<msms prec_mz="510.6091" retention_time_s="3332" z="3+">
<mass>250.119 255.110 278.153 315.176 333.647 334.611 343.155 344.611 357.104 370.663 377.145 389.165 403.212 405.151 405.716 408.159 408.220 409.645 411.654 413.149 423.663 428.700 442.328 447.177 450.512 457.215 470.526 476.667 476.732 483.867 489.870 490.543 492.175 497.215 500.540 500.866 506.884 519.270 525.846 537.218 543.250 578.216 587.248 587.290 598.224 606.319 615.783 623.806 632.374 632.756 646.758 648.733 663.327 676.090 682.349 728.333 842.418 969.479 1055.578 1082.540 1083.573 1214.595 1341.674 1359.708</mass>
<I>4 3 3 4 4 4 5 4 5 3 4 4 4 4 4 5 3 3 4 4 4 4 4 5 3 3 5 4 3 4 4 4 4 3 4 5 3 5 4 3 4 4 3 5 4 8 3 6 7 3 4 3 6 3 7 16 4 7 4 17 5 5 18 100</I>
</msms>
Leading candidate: GILDRDNNLQIMK - very likely
Modifications: none
Monoisotopic mass: 1528.8032 Da
Mass error: +1.5 ppm
Explained intensity: 33%
Cleavages seen: 4 of 12
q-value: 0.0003
Annotated peaks: 278.153 -> y2, 623.806 -> y10^2, 632.374 -> y5, 1341.674 -> y11-H2O, 1359.708 -> y11

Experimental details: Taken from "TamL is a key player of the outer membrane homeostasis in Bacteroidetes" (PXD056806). Derived from Flavobacterium johnsoniae. Sample conditions: medium: CYE medium. Enzymatic digestion was performed using trypsin. The spectra were recorded on timsTOF Pro.